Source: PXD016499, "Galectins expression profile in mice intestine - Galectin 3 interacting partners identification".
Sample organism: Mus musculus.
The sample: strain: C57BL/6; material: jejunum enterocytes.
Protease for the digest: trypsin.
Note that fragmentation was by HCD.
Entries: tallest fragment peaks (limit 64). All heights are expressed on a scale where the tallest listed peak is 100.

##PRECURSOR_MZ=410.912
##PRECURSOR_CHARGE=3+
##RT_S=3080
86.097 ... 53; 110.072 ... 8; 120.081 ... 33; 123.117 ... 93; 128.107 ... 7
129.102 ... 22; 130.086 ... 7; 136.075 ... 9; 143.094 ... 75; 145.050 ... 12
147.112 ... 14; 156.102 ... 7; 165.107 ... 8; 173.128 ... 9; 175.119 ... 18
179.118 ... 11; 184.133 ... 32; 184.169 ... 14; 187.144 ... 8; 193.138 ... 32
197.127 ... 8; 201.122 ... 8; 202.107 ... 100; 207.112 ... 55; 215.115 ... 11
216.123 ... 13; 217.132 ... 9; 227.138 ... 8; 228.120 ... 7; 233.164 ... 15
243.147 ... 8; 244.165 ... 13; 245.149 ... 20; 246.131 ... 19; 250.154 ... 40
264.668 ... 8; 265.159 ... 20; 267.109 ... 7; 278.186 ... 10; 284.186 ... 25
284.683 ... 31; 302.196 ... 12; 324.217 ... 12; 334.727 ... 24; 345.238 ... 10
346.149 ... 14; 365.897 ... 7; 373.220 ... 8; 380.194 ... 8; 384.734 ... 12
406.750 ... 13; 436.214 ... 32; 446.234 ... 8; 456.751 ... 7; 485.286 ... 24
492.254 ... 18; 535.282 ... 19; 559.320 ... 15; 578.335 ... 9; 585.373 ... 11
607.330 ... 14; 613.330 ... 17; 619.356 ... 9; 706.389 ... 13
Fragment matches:
86.10 → imm L/I
120.08 → imm F
175.12 → y1
436.21 → y4
485.29 → b9(2+)
535.28 → y5
559.32 → y10(2+)
Sequence: IKPFPLVSSSR [almost certain, 99%]
PTMs: none
Protein's organism: Mus musculus
Precursor neutral mass: 1229.714 Da
Stretches of unproven order: K2-L6